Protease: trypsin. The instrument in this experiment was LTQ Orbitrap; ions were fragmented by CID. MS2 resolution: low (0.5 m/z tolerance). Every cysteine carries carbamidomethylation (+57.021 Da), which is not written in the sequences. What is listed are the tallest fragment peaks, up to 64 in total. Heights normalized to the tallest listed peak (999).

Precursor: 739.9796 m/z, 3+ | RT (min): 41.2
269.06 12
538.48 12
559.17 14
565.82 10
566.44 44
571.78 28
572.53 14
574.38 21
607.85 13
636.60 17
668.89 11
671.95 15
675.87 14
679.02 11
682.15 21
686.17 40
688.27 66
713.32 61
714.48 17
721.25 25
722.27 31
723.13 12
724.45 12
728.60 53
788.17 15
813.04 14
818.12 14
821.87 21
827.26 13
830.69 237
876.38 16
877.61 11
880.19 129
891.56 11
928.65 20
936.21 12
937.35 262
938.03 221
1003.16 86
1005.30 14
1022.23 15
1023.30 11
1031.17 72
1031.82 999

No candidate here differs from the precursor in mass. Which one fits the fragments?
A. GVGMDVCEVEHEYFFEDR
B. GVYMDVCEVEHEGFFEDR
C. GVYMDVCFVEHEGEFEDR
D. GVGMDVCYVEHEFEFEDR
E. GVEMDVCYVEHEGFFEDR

Candidate A. Matched b and y fragment ions: 16 for A, 6 for B, 6 for C, 10 for D and 7 for E.

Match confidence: firm
Fragment annotation: 1031.82 -> y16(2+), 937.35 -> y14(2+), 830.69 -> y12(2+), 880.19 -> y13(2+), 1003.16 -> y15(2+), 688.27 -> y16(3+), 713.32 -> y5, 566.44 -> y4, 686.17 -> y10(2+), 571.78 -> y8(2+), 721.25 -> y17(3+), 714.48 -> y5+i